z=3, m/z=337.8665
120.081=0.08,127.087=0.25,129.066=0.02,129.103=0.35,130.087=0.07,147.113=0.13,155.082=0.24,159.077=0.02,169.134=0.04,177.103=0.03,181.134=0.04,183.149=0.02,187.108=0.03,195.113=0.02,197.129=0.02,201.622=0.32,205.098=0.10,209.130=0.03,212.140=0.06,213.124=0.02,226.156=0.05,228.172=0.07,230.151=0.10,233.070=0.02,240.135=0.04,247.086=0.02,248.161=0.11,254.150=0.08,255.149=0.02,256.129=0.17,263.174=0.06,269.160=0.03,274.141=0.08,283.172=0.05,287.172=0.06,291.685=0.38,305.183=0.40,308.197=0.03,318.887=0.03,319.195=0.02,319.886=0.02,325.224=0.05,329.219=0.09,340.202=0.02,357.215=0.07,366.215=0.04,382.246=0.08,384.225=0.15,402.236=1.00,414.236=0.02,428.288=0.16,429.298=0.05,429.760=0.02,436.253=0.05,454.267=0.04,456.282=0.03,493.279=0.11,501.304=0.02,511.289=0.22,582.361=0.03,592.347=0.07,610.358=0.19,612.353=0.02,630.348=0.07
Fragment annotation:
* 147.113 = y_1 +K
* 248.161 = y_2 +T
* 305.183 = y_3 +G
* 402.236 = y_4 +P
* 201.622 = y_4++
* 501.304 = y_5 +V
* 630.348 = y_6 +E
* 155.082 = b_2 +GP
* 254.150 = b_3 +V
* 382.246 = b_4 +K
* 511.289 = b_5 +E
* 610.358 = b_6 +V
* 129.103 = y_1-H2O
* 130.087 = y_1-NH3
* 230.151 = y_2-H2O
* 287.172 = y_3-H2O
* 384.225 = y_4-H2O
* 493.279 = b_5-H2O
* 592.347 = b_6-H2O
* 127.087 = a_2
* 226.156 = a_3
* 582.361 = a_6
* 159.077 = int(GT)
* 169.134 = int(PV-CO)
* 197.129 = int(PV)
* 228.172 = int(VK)
* 256.129 = int(PGT)
* 325.224 = int(PVK)
* 357.215 = int(VKE)
* 454.267 = int(PVKE)
* 456.282 = int(VKEV)
First choice: GPVKEVPGTK
ID confidence: 99%
Elemental formula: C45H78N12O14 | Error: +1.6 ppm | Cleavages seen: 8 of 9 | Taxon: Homo sapiens

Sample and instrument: Taxon: Homo sapiens. The proteins had been digested by trypsin. The fragmentation method was HCD.